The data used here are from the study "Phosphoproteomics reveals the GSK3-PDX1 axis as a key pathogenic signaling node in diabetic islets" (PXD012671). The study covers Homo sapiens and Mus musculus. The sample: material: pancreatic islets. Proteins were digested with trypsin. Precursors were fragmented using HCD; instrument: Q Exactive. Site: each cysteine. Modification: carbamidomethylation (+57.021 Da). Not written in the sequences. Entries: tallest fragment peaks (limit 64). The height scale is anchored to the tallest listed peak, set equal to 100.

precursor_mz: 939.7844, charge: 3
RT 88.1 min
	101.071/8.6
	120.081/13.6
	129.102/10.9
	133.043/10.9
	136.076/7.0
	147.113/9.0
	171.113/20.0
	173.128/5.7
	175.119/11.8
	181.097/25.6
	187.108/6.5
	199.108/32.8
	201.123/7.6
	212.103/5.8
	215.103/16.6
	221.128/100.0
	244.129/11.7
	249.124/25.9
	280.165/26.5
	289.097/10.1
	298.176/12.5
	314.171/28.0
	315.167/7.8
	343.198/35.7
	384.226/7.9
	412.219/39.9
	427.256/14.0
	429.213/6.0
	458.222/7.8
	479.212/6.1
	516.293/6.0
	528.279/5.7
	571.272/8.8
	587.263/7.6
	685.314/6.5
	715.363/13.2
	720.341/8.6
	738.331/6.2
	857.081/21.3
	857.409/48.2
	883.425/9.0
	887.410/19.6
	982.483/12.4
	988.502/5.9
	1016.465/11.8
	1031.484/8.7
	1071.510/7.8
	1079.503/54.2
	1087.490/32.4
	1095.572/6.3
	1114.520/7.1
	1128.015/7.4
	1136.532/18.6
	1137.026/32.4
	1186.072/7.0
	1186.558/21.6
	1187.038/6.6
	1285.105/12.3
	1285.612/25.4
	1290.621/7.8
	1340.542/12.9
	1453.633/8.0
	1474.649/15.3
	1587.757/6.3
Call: TFPTVNPSTGEVICQVAEGDKEDVD[-18.0106]K (0.85)
Modified residues: dehydration on D25
Chemical formula: C120H189N31O45S
Intensity explained: 78%
Cleavages seen: 13 of 25
From protein: Aldehyde dehydrogenase, mitochondrial (ALDH2, P05091)
Location: 53-78
Taxon: Homo sapiens
Observed mass: 2816.331 Da
Order not fixed by the main ion series: T1-F2, P3-V5, P7-I13, C14-Q15, A17-E18, G19-D20
Ions assigned: a2 (221.128), y20^2 (1079.503), y24^3 13C (857.409), int PTVN (412.219), y3 (343.198), int PT (199.108), y10 (1087.490), y21^2 13C (1137.026), int PTV-18 (280.165), b2 (249.124), int PT-18 (181.097), y24^2 13C (1285.612), y11 (1186.558), y24^3 (857.081), int VA (171.113), y8 (887.410), y21^2 (1136.532), int DV (215.103), y13 (1474.649), immonium F (120.081), y6 (715.363), int PTV (298.176), y24^2 (1285.105), y2 (244.129), immonium C(cam) (133.043), y1-18 (129.102), int CQ (289.097), y1 (147.113), int PSTGEV (571.272), immonium Q (101.071), int TVN (315.167), y4 (458.222), int TV (201.123), y5 (587.263), y21-17^2 (1128.015), int DV-28 (187.108), b4-18 (429.213), int NP (212.103), int TV-28 (173.128), b5-18 (528.279)